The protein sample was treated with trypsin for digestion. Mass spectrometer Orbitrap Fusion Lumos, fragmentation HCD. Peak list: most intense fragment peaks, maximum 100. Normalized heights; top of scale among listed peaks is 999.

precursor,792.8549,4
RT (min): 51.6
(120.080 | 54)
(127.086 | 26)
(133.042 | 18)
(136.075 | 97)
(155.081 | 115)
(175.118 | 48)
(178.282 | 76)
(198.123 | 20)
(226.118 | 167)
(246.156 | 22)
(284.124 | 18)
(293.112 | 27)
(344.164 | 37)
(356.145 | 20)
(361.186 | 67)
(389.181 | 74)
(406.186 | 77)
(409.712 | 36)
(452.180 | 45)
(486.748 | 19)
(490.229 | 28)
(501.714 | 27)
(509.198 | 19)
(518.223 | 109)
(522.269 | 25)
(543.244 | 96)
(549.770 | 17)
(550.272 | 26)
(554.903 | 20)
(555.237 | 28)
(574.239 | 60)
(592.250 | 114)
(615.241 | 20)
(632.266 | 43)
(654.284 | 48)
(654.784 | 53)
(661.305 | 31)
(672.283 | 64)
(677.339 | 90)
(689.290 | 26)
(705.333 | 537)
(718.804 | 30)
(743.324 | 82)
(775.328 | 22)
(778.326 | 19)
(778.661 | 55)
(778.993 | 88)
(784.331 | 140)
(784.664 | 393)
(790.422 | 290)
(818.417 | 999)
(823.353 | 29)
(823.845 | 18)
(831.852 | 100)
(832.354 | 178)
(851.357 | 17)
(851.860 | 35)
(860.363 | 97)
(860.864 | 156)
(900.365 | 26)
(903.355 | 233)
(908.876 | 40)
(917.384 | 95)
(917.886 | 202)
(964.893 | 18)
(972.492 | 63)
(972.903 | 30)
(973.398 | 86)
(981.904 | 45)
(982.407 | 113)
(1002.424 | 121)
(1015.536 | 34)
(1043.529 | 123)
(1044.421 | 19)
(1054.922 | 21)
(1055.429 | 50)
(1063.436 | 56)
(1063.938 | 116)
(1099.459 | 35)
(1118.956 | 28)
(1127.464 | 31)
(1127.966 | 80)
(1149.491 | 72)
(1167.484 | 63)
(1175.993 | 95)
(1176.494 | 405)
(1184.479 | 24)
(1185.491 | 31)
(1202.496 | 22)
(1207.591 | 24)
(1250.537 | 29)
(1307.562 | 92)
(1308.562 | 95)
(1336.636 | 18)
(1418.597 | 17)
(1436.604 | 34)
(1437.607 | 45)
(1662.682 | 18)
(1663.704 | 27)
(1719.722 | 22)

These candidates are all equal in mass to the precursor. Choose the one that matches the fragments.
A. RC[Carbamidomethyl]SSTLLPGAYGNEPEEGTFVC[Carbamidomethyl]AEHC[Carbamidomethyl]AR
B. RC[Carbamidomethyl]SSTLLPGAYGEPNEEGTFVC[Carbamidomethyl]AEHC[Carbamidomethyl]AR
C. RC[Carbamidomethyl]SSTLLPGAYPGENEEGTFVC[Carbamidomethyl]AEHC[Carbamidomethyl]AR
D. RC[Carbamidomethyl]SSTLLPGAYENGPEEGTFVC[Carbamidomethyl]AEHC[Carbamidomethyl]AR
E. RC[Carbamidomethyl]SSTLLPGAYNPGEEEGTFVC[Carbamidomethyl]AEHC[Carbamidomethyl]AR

RC[Carbamidomethyl]SSTLLPGAYENGPEEGTFVC[Carbamidomethyl]AEHC[Carbamidomethyl]AR, option D.

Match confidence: secure
Ion assignments:
- 818.417: b7
- 705.333: b6
- 790.422: a7
- 903.355: y7
- 917.886: y16²⁺ iso1
- 832.354: y14²⁺ iso1
- 226.118: internal-PGA
- 860.864: y15²⁺ iso1
- 784.331: y21³⁺
- 1043.529: b10
- 1002.424: y8
- 1063.938: y18²⁺ iso1
- 155.081: internal-PG
- 592.250: b5
- 518.223: internal-PGAYE
- 831.852: y14²⁺
- 136.075: Imm-Y
- 860.363: y15²⁺
- 543.244: y4
- 1308.562: y11 iso1
- 1175.993: y21²⁺
- 917.384: y16²⁺
- 1307.562: y11
- 677.339: a6
- 973.398: y17-NH3²⁺
- 743.324: y6
- 1127.966: y20²⁺ iso1
- 406.186: y3
- 389.181: internal-PGAY
- 1149.491: y9
- 672.283: y5
- 1167.484: y21-NH3²⁺
- 972.492: b9
- 574.239: b5-H2O
- 1063.436: y18²⁺
- 120.080: Imm-F
- 654.784: y11²⁺ iso1
- 1055.429: y18-NH3²⁺ iso1
- 175.118: y1
- 654.284: y11²⁺
- 1437.607: y12 iso1
- 452.180: y7²⁺
- 981.904: y17²⁺
- 632.266: internal-PGAYEN
- 908.876: y16-NH3²⁺
- 344.164: b6-H2O²⁺
- 409.712: b7²⁺
- 851.860: y15-H2O²⁺ iso1
- 1015.536: a10
- 1436.604: y12
- 1127.464: y20²⁺
- 718.804: y12²⁺
- 972.903: y17-H2O²⁺
- 1250.537: y10
- 1118.956: y20-NH3²⁺
- 555.237: y14³⁺ iso1
- 293.112: internal-YE
- 501.714: y8²⁺
- 127.086: internal-PG-CO
- 522.269: b10²⁺
- 246.156: y2
- 1719.722: y15
- 1054.922: y18-NH3²⁺
- 554.903: y14³⁺
- 356.145: internal-PEE
- 486.748: b9²⁺
- 284.124: internal-GPE
- 133.042: Imm-C(cam)
- 851.357: y15-H2O²⁺
- 1418.597: y12-H2O